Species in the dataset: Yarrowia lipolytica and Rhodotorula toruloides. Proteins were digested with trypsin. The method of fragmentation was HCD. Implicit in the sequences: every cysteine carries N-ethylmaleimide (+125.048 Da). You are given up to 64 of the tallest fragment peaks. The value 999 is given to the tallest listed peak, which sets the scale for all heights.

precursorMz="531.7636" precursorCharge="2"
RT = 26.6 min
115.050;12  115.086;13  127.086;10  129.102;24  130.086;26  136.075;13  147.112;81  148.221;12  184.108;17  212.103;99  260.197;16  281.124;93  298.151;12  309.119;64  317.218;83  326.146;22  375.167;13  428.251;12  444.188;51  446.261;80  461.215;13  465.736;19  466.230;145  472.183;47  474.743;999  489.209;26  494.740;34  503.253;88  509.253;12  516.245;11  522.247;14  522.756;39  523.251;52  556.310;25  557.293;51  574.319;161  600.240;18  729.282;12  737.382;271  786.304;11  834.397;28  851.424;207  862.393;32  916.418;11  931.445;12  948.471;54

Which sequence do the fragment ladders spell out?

The neutral mass of the precursor (m/z 531.7636, 2+) is 1061.513 Da.

We read the y series from the C-terminus, starting from water plus a proton (19.018):
y1 147.112: +128.094 = K
y2 260.197: +113.085 = L/I
y3 317.218: +57.021 = G
y4 446.261: +129.043 = E
y5 574.319: +128.058 = Q
y6 737.382: +163.063 = Y
y7 851.424: +114.042 = N
y8 948.471: +97.047 = P
End of the y ladder to MH+: 114.05 = tentatively N, or G + G

b series, read from the N-terminus, starting from a proton (1.007):
b ion 115.050: +114.043 = tentatively N, or G + G
b ion 212.103: +97.053 = P
b ion 326.146: +114.043 = N
b ion 489.209: +163.063 = Y
b ion 916.418: +427.209 = an unread stretch
Final b -> MH+ less water: 128.09 = K

What the steps support is (114.043 Da)PNYQEGLK; they leave the rest open. Leu and Ile weigh the same, so both are written L.

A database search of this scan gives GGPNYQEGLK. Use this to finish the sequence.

GG weighs 114.043, for the gap of 114.043.
Peptide mass: 1061.514 Da (calculated).

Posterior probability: 0.99
Matched peaks:
147.112: y1+
260.197: y2+
317.218: y3+
446.261: y4+
574.319: y5+
737.382: y6+
851.424: y7+
948.471: y8+
474.743: y8++
503.253: y9++
115.050: b2+
212.103: b3+
326.146: b4+
489.209: b5+
916.418: b9+
129.102: y1-H2O+
130.086: y1-NH3+
428.251: y4-H2O+
556.310: y5-H2O+
557.293: y5-NH3+
834.397: y7-NH3+
931.445: y8-NH3+
465.736: y8-H2O++
466.230: y8-NH3++
494.740: y9-NH3++
309.119: b4-NH3+
472.183: b5-NH3+
600.240: b6-NH3+
729.282: b7-NH3+
786.304: b8-NH3+
184.108: a3+
298.151: a4+
461.215: a5+
522.756: p-H2O++
523.251: p-NH3++
375.167: internal PNY
136.075: Y immonium